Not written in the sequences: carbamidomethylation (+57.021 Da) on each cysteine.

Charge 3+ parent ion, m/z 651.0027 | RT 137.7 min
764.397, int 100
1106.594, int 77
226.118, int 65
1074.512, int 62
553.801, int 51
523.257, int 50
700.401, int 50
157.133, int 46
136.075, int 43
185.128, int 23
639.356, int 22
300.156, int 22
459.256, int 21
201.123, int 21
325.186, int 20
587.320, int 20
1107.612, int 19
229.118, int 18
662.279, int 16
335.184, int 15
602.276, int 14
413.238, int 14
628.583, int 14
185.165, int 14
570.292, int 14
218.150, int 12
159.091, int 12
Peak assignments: 218.150 -> y2 | 523.257 -> y5 | 764.397 -> y7 | 185.128 -> b2 | 300.156 -> b3 | 413.238 -> b4 | 1074.512 -> b10 | 201.123 -> y2-NH3 | 459.256 -> y5-CH4SO | 700.401 -> y7-CH4SO | 157.133 -> a2 | 229.118 -> internal LD
Best candidate: ALDLLM[Oxidation]ESNAIIQSM[Oxidation]AAK, 90%
Modified residues: oxidation on M6 and oxidation on M15
Error: +3.1 ppm
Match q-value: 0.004
Taxon: Mus musculus
Residues the ladder does not order: A1-L2, L5-A10, I12-Q13, S14-A16, A17-K18

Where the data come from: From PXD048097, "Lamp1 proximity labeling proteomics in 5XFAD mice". Taxonomy: Mus musculus. Digestion of the proteins employed trypsin. Instrument: Q Exactive, HCD.